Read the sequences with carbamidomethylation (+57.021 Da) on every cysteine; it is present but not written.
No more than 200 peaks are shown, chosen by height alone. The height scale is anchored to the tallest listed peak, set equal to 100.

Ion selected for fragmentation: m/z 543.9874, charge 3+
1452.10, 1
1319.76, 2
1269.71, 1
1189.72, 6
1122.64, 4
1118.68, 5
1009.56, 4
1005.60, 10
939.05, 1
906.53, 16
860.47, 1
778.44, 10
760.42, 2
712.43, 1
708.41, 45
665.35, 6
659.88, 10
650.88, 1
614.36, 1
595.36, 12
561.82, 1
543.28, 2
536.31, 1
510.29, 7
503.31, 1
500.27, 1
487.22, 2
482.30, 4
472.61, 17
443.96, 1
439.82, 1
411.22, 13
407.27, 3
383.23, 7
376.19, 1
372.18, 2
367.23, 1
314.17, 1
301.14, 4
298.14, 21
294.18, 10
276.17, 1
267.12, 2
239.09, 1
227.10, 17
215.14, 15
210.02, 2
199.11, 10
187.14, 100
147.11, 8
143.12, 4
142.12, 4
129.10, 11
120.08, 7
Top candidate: TIPEALVKLEELFK [99%]
PTMs: none
Formula: C77H128N16O22
Calculated monoisotopic mass: 1628.9389 Da
Error: +0.9 ppm
Matched intensity: 88%
Backbone bonds with an ion: 12 of 13
Species: Caenorhabditis elegans
Precursor neutral mass: 1628.940 Da
Residues whose order the peaks leave open: T1-I2
Annotated peaks: 120.08 imm. F; 129.10 y1-H2O; 147.11 y1; 187.14 a2; 199.11 int(PE-CO); 215.14 b2; 227.10 int(PE); 276.17 y2-H2O; 294.18 y2; 298.14 int(PEA); 314.17 int(EAL); 372.18 int(LEE); 407.27 y3; 411.22 int(IPEA); 472.61 y12+++; 500.27 int(KLEE); 503.31 y8++; 510.29 int(PEALV); 536.31 y4; 595.36 y10++; 650.88 y11-H2O++; 659.88 y11++; 665.35 y5; 708.41 y12++; 760.42 y6-H2O; 778.44 y6; 906.53 y7; 1005.60 y8; 1118.68 y9; 1189.72 y10; 1319.76 b12-NH3

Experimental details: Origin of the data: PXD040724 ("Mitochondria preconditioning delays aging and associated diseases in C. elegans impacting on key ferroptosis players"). The sample under study is from Caenorhabditis elegans. Sample details: material: whole worms; extract: tryptic digest of worm lysate. The digest was prepared with trypsin. The mass spectrometer used for acquisition was Q Exactive.